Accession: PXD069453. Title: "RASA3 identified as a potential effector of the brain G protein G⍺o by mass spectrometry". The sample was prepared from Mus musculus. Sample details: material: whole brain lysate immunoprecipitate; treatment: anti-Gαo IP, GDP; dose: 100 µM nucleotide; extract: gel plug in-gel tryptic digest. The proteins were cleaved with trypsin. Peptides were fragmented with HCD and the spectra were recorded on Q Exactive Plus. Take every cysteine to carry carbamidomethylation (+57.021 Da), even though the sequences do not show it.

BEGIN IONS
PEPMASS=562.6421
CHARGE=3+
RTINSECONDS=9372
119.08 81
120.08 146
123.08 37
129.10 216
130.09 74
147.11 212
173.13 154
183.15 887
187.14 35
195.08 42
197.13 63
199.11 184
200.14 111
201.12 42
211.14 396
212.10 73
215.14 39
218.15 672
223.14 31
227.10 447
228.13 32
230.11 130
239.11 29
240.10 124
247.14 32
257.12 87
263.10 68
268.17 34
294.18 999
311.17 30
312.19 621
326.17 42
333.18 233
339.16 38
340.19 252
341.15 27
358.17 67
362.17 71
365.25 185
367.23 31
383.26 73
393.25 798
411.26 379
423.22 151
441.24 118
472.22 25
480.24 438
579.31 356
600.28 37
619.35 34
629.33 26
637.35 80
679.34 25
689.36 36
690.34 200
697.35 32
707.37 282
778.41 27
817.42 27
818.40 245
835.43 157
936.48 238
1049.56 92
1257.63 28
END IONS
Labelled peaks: 147.11 [y1]; 218.15 [y2]; 333.18 [y3]; 480.24 [y4]; 579.31 [y5]; 707.37 [y6]; 835.43 [y7]; 936.48 [y8]; 1049.56 [y9]; 211.14 [b2]; 312.19 [b3]; 411.26 [b4]; 637.35 [b6]; 129.10 [y1-H2O]; 130.09 [y1-NH3]; 200.14 [y2-H2O]; 201.12 [y2-NH3]; 689.36 [y6-H2O]; 690.34 [y6-NH3]; 817.42 [y7-H2O]; 818.40 [y7-NH3]; 629.33 [y11-H2O 2+]; 294.18 [b3-H2O]; 393.25 [b4-H2O]; 619.35 [b6-H2O]; 183.15 [a2]; 383.26 [a4]; 187.14 [int LT-CO]; 197.13 [int VP]; 199.11 [int PE-CO]; 212.10 [int TQ-H2O]; 215.14 [int LT]; 227.10 [int PE]; 228.13 [int QV]; 230.11 [int TQ]; 247.14 [int VF]; 257.12 [int QQ]; 263.10 [int FD]; 326.17 [int VPE]; 340.19 [int PEL]; 358.17 [int TQQ]; 362.17 [int VFD]; 441.24 [int PELT]; 697.35 [int PELTQQ]; 120.08 [immonium F]
Call: (+26)-ALTVPELTQQVFDAK - very likely, 90%
Modified residues: an acetaldehyde adduct on the N-terminus
Monoisotopic mass: 1684.9036 Da
Mass error: +0.5 ppm
Protein match: Tubulin beta-5 chain (Tubb5, P99024)
Location: 283-297
Precursor neutral mass: 1684.904 Da
Residues the ladder does not order: A1-L2, P5-E6